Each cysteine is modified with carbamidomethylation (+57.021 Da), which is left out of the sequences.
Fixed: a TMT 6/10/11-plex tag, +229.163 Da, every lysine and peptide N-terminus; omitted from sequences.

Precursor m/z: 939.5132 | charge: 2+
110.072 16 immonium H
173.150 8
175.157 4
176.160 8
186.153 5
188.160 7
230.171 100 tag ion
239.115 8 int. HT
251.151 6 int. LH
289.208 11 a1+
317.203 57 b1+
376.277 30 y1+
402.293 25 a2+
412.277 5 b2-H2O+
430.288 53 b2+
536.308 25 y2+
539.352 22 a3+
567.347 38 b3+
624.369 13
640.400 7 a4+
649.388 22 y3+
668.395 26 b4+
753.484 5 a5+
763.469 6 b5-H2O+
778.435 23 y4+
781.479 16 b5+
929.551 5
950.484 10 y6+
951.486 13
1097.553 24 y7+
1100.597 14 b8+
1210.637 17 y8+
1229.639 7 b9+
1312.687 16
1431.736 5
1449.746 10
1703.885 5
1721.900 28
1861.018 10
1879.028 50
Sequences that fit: {"SLHTLFGDELCK": "confident, 99%"}
Mods: only the fixed ones
Molecular formula: C78[13C]8H138N18[15N]2O24S
Theoretical neutral mass: 1877.0123 Da
Cleavages seen: 10 of 11
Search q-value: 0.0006
From protein: Albumin (ALB, P02769)
Location: 89-100
Organism: Bos taurus
Neutral mass: 1877.012 Da
Residues the ladder does not order: G7-D8

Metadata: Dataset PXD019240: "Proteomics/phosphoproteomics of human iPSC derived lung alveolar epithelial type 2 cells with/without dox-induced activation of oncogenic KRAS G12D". Biological source: Homo sapiens. Sample conditions: strain: iPSC line with NKX2-1 GFP and SFTPC tdTomato reporters; material: iPSC-derived alveolar epithelial type 2 cells; genotype: doxycycline-inducible KRAS G12D in AAVS1; extract: whole proteome; tmt mix: doxycycline vs vehicle. Digestion: trypsin. Acquisition was done on Q Exactive HF-X. Charge deconvolution was applied to those fragments whose charge was readable.